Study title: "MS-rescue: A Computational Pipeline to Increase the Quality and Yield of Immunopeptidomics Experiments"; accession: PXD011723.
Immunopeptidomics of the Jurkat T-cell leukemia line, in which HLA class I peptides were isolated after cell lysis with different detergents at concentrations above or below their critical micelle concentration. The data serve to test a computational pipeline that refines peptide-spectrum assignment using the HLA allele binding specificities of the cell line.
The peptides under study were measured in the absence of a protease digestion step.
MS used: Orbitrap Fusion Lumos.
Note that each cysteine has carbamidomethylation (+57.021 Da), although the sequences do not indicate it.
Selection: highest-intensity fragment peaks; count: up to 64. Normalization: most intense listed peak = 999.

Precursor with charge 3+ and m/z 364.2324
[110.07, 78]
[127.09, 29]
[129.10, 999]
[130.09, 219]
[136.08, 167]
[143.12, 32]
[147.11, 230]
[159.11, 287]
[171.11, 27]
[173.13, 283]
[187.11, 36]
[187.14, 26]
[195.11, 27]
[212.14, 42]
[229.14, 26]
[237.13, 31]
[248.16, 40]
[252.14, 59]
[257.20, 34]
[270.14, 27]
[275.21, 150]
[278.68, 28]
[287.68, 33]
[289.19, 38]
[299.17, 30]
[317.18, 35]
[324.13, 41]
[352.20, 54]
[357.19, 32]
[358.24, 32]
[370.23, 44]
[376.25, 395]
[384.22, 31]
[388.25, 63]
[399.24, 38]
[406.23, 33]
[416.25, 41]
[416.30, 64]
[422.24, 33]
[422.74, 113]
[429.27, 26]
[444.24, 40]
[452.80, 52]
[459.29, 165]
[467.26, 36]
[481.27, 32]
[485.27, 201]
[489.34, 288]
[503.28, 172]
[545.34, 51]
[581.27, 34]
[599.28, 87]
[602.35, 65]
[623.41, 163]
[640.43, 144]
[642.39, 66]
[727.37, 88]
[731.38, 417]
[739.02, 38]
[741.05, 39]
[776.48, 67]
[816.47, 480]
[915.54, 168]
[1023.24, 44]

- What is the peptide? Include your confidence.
  ELIFVLTKK
Reliability: very strong, 99%

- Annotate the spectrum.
  y1-H2O (129.10) | y1-NH3 (130.09) | y1 (147.11) | y2-H2O (257.20) | y2 (275.21) | y3-H2O (358.24) | y3 (376.25) | b4-H2O (485.27) | y4 (489.34) | b4 (503.28) | b5 (602.35)

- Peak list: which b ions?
  b4 and b5.

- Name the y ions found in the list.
  y1, y2, y3 and y4.

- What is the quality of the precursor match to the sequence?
  Against the calculated m/z of 364.2339, the error is -4.0 ppm.